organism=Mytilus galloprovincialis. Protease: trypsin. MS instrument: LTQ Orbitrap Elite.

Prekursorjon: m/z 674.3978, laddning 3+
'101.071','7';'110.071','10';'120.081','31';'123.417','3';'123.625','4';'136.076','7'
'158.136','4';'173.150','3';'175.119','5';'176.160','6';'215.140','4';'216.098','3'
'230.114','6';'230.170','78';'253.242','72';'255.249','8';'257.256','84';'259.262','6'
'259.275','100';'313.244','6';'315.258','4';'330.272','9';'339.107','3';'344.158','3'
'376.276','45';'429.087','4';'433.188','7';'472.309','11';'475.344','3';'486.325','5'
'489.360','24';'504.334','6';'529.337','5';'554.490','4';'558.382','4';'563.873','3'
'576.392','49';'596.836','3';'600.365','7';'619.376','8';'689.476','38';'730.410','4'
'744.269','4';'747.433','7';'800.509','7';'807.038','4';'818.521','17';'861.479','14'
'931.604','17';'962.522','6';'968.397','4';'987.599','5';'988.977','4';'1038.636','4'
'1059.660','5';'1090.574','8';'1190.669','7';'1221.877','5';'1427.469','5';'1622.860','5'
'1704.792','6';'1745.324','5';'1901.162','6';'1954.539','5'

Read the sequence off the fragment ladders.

Precursor: m/z 674.3978; charge: 3+; neutral mass: 2020.172 Da.

y ions: C-terminus first, starting mass water plus a proton (19.018):
y1 376.276: +357.258 = K(+229.16)
y2 489.360: +113.084 = L/I
y3 576.392: +87.032 = S
y4 689.476: +113.084 = L/I
y5 818.521: +129.045 = E
y6 931.604: +113.083 = L/I
y7 1059.660: +128.056 = Q
From the end of the y ladder to the whole peptide (MH+): 961.52 = an open gap

Start at 1.007 (a proton) and follow the b series from the N-terminus:
b ion 619.376: +618.369 = an open gap
b ion 747.433: +128.057 = Q
b ion 861.479: +114.046 = N
b ion 962.522: +101.043 = T
b ion 1090.574: +128.052 = Q

Result: (618.369 Da)QNTQLELSLK[+229.1629], incomplete where a mass is shown. Mass does not tell L from I, so L stands for either.

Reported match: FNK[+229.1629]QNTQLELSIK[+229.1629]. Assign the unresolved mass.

- FNK[+229.1629]: calculated 618.369, observed 618.369
Calculated mass 2020.172 Da; observed 2020.172 Da.

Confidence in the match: 0.99
Interpreted peaks: 101.07 imm. Q; 120.08 imm. F; 230.17 whole tag; 344.16 internal-QNT; 376.28 y1; 489.36 y2; 558.38 y3-H2O; 576.39 y3; 600.37 internal-NK[+229.1629]Q; 619.38 b3; 689.48 y4; 730.41 b4-NH3; 747.43 b4; 800.51 y5-H2O; 818.52 y5; 861.48 b5; 931.60 y6; 962.52 b6; 1059.66 y7; 1090.57 b7